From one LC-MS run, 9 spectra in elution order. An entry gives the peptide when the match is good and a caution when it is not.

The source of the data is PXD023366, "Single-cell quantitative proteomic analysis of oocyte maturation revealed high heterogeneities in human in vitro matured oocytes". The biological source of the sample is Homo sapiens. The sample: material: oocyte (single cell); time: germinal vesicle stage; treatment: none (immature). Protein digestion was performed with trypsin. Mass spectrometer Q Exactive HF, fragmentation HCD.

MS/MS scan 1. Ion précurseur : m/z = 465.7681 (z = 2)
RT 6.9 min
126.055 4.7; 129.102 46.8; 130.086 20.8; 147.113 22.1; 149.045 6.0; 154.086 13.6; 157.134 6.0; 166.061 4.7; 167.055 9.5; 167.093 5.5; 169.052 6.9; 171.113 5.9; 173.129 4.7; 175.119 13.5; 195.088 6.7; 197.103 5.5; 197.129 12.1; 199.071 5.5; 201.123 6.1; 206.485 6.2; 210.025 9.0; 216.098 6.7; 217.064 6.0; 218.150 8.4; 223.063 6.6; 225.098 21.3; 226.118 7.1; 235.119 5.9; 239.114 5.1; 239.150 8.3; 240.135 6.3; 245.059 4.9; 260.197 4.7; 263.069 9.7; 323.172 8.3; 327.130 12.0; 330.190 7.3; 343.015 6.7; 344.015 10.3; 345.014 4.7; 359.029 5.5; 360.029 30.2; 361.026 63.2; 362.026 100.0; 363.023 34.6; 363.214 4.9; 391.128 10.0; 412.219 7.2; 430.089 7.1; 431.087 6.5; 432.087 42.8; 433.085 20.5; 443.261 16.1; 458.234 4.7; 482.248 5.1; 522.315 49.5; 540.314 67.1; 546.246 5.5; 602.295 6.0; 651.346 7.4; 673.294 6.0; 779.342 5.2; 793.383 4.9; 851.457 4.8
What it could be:
- LGTHPHLR, probability 55%
- something unlisted, probability 45%
Measured neutral mass: 929.522 Da
Ion assignments: 171.11 (b2) | 175.12 (y1) | 330.19 (y5^2) | 522.32 (y4)

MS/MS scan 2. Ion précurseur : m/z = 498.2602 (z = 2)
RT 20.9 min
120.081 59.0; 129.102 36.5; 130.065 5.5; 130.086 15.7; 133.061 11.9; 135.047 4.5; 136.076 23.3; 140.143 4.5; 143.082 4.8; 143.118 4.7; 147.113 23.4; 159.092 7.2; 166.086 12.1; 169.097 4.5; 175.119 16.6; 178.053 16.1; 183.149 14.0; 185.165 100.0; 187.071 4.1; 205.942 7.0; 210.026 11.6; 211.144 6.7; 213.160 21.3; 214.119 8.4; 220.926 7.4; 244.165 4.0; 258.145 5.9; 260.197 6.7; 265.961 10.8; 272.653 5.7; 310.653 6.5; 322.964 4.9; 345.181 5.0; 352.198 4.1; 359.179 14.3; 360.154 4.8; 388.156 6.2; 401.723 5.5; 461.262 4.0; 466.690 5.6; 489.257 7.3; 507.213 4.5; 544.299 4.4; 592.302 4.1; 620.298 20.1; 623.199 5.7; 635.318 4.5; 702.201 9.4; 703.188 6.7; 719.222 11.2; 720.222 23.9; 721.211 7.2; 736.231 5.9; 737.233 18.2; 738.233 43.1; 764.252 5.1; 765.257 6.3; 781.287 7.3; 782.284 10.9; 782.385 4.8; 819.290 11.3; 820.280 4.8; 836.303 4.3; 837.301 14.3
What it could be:
- LTHHMPLF, probability 70%
- something unlisted, probability 30%
Measured neutral mass: 994.506 Da
Ion assignments: 120.08 (immonium F) | 166.09 (y1) | 310.65 (b5^2) | 352.20 (b3) | 359.18 (b6^2) | 461.26 (a4) | 489.26 (b4) | 592.30 (a5) | 620.30 (b5)

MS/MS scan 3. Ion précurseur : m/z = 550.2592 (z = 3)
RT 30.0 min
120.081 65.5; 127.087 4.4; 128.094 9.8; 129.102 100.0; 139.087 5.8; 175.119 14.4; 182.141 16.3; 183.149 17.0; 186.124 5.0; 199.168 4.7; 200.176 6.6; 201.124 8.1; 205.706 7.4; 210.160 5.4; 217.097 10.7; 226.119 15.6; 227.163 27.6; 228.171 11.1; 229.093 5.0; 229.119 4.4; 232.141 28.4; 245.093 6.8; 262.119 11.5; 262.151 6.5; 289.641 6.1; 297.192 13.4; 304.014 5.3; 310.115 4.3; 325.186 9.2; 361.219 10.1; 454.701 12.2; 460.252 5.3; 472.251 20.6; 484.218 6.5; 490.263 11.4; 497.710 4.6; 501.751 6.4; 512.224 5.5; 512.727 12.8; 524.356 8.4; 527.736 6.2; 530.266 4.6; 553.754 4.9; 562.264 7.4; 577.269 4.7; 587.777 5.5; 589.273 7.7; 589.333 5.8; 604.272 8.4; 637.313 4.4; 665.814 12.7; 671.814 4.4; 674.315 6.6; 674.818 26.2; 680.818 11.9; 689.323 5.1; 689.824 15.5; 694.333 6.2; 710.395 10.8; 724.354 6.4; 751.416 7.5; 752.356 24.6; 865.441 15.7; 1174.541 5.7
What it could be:
- FNNVDGHLYELDGR, probability 90%
Bond coverage: 10 of 13; Measured neutral mass: 1647.756 Da; Termini: one end was not made by the enzyme; Order not fixed by the main ion series: F1-N2, Y9-E10, L11-D12
Ion assignments: 120.08 (immonium F) | 175.12 (y1) | 232.14 (y2) | 245.09 (b2-NH3) | 262.12 (b2) | 310.12 (int DGH) | 460.25 (y4) | 501.75 (y8^2) | 530.27 (y9^2) | 587.78 (y10^2) | 637.31 (y11^2) | 694.33 (y12^2) | 752.36 (y6) | 865.44 (y7) | 1174.54 (y10)

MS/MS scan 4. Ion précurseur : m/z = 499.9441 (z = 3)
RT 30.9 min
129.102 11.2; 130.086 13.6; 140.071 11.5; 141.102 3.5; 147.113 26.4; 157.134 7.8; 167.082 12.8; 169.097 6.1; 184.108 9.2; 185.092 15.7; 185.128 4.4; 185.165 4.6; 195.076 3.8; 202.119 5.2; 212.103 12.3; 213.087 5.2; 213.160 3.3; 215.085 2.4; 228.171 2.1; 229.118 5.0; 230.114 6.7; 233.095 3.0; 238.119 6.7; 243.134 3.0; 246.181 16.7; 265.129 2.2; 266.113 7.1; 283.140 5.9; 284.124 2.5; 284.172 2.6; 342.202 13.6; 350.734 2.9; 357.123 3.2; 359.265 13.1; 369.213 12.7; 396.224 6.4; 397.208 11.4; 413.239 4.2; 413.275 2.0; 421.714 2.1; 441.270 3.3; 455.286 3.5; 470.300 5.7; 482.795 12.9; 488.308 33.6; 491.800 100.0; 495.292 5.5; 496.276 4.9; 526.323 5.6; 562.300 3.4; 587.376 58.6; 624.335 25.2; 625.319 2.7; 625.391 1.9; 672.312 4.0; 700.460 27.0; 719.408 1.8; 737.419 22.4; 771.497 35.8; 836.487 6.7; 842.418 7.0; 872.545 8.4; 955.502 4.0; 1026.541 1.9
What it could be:
- SALLSALGMSTYKR, probability 50%
- VEIAEMSLKGHRK, probability 5%
- something unlisted, probability 45%
The fragments do not clearly separate these candidates.
Measured neutral mass: 1496.810 Da
Ion assignments under the best match: 421.71 (y7^2) | 842.42 (y7) | 955.50 (y8) | 1026.54 (y9)

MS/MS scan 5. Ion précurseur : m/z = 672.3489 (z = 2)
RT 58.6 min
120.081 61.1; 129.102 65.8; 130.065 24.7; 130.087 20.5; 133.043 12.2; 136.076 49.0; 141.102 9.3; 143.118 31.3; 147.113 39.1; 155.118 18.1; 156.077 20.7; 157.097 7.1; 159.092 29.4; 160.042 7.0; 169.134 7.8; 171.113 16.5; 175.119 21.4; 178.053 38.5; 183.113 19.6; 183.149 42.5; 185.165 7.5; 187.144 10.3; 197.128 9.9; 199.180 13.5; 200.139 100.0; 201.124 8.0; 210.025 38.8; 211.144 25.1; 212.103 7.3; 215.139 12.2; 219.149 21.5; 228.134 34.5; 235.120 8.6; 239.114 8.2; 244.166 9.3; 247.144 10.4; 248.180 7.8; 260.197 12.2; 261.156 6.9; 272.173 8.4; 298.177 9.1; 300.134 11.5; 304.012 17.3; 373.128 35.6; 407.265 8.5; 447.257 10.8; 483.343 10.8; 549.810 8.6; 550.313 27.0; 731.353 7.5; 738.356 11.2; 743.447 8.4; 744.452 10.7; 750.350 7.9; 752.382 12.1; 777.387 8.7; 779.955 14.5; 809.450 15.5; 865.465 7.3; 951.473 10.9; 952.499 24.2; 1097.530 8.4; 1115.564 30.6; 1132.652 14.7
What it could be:
- NIYSISEEFLK at M+1, probability 99%
Bond coverage: 7 of 10; Measured neutral mass: 1342.683 Da (M+1 peak); Order not fixed by the main ion series: N1-I2, S6-E8
Ion assignments: 120.08 (immonium F) | 129.10 (y1-H2O) | 130.09 (y1-NH3) | 136.08 (immonium Y) | 147.11 (y1) | 200.14 (a2) | 228.13 (b2) | 260.20 (y2) | 407.27 (y3) | 752.38 (y6) | 865.47 (y7) | 952.50 (y8) | 1115.56 (y9)

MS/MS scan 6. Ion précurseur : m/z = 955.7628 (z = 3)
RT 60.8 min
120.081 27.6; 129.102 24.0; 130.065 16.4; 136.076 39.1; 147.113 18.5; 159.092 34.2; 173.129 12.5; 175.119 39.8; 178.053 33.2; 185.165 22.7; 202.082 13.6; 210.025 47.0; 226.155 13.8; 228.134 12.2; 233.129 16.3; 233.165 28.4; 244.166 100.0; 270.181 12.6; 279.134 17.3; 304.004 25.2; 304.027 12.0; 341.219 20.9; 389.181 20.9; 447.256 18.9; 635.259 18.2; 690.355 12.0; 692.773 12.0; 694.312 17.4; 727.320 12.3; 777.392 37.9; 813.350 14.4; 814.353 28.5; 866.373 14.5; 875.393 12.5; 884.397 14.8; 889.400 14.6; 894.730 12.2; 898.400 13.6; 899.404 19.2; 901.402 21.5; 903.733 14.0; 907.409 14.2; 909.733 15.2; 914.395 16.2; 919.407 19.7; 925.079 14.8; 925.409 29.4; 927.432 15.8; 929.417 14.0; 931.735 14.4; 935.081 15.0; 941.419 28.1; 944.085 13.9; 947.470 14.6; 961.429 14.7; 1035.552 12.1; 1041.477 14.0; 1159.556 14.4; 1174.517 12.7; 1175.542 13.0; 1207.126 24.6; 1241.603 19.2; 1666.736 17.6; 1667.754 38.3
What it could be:
- FLC[Carbamidomethyl]EALGRPDGNLQSLNLSGC[Carbamidomethyl]SFTR and an iron(III) ion in place of three protons (+52.911 Da), position not fixed by the fragments, probability 40%
- something unlisted, probability 60%
Measured neutral mass: 2864.267 Da
Ion assignments: 120.08 (immonium F) | 175.12 (y1) | 233.17 (a2) | 635.26 (b11^2) | 727.32 (y6) | 814.35 (y7) | 927.43 (y8) | 947.47 (b8) | 1041.48 (y9) | 1241.60 (y11)

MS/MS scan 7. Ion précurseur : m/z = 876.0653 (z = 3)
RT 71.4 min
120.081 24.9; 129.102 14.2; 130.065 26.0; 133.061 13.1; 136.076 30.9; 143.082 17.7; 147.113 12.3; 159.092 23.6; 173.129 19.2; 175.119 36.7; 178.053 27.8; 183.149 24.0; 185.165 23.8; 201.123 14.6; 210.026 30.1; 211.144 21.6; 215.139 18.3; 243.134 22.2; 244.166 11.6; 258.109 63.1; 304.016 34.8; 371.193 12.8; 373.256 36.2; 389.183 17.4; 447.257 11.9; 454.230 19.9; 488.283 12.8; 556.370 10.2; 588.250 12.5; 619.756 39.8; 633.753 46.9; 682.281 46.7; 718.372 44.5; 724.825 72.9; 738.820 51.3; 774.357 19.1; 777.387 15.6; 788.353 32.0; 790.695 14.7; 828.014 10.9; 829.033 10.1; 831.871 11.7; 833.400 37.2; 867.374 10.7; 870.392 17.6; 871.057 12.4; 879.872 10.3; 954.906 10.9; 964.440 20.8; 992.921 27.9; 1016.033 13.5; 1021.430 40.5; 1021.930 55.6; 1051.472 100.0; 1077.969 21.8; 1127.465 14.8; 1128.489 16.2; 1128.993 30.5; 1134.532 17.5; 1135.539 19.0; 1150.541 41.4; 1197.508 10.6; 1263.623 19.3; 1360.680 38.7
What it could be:
- AADLTLGPEAC[Carbamidomethyl]EPLVSMDTEDVVR plus a potassium ion in place of a proton (+37.956 Da), site not determined, probability 90%
Measured neutral mass: 2625.174 Da
Ion assignments: 143.08 (b2) | 175.12 (y1) | 258.11 (b3) | 371.19 (b4) | 373.26 (y3) | 454.23 (b5-H2O) | 488.28 (y4) | 718.37 (y6) | 833.40 (y7) | 870.39 (parent-NH3^3) | 964.44 (y8) | 992.92 (y17^2) | 1021.43 (y18^2) | 1021.93 (y18^2 M+1) | 1051.47 (y9) | 1077.97 (y19^2) | 1128.49 (y20^2) | 1128.99 (y20^2 M+1) | 1150.54 (y10) | 1263.62 (y11) | 1360.68 (y12)

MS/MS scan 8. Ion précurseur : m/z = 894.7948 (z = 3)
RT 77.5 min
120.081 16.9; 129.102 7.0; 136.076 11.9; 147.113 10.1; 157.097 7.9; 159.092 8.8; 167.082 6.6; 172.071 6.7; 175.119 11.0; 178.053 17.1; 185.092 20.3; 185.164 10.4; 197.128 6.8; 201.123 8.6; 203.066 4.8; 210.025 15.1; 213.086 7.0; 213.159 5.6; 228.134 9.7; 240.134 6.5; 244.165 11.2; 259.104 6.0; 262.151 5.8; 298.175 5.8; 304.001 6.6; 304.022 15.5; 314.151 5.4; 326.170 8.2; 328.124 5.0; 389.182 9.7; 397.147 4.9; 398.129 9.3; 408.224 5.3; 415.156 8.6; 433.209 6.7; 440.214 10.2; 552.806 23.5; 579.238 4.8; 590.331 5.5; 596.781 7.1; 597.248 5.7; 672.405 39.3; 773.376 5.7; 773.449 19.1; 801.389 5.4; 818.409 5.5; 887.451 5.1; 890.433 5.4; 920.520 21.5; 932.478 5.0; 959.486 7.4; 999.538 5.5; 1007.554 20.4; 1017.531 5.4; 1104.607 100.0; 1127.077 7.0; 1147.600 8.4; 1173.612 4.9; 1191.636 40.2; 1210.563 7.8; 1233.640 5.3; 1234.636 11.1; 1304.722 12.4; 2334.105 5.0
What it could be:
- GNSSSPAPAASITSM[Oxidation]LSPSFTPTSVIR at M+3, probability 90%
Bond coverage: 10 of 26; Measured neutral mass: 2681.363 Da (M+3 peak); Order not fixed by the main ion series: G1-N2, S4-M15, P22-I26
Ion assignments: 120.08 (immonium F) | 157.10 (int SP-CO) | 167.08 (int SP-H2O) | 172.07 (b2) | 175.12 (y1) | 185.09 (int SP) | 185.16 (int VI-CO) | 201.12 (int SI) | 213.16 (int VI) | 240.13 (int APA) | 259.10 (b3) | 298.18 (int LSP) | 328.12 (b4-H2O) | 408.22 (int PAPAA) | 415.16 (b5-H2O) | 433.21 (int PSFT) | 552.81 (y10^2) | 672.41 (y6) | 773.45 (y7) | 920.52 (y8) | 1007.55 (y9) | 1104.61 (y10) | 1191.64 (y11) | 1210.56 (b14-H2O) | 1304.72 (y12)

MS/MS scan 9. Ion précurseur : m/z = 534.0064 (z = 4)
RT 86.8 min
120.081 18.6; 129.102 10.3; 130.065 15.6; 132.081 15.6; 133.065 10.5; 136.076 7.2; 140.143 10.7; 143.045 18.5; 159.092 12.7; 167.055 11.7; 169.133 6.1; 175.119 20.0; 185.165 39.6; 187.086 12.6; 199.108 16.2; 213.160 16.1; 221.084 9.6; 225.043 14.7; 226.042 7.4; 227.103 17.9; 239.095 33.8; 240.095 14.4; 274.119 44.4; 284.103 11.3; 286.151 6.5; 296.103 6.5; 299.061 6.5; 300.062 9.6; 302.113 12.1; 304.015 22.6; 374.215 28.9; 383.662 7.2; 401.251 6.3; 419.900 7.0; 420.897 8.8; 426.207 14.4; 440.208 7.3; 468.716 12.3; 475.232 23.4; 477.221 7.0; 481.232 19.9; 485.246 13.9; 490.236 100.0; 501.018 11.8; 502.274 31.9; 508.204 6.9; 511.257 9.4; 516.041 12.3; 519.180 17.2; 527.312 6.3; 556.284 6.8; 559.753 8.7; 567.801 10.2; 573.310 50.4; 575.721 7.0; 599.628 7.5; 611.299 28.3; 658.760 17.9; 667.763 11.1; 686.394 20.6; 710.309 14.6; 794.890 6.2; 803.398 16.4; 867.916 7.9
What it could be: unknown
Measured neutral mass: 2131.996 Da